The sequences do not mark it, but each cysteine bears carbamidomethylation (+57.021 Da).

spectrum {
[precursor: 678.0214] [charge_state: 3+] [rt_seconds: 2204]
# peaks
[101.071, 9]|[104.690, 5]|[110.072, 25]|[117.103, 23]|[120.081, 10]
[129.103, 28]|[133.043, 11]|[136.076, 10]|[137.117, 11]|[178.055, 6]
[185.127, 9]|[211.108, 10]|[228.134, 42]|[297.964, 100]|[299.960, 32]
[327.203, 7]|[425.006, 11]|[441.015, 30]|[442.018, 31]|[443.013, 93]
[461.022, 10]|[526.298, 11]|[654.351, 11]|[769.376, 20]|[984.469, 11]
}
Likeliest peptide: VQEQVHTLLSQDQAQAAR(+10.01) (fairly confident)
Modified residues: a heavy SILAC label on R18
Formula: C78[13C]6H140N24[15N]4O30
Matched intensity: 27%
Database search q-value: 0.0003
Observed mass: 2031.042 Da
Ion assignments: imm Q = 101.071; imm H = 110.072; y1+ = 185.127; b2-NH3+ = 211.108; b2+ = 228.134; y3+ = 327.203; y5+ = 526.298; y6+ = 654.351; y7+ = 769.376; y9+ = 984.469

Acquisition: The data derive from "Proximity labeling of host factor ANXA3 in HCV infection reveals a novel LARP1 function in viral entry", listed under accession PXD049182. Conditions of this sample: organism: Homo sapiens; hepatitis C virus; strain: Huh7.5; material: cell lysate streptavidin pull-down; extract: biotinylated proteins, streptavidin enrichment, in-gel trypsin digest. Digestion protease: trypsin. Mass spectrometer Q Exactive, fragmentation HCD.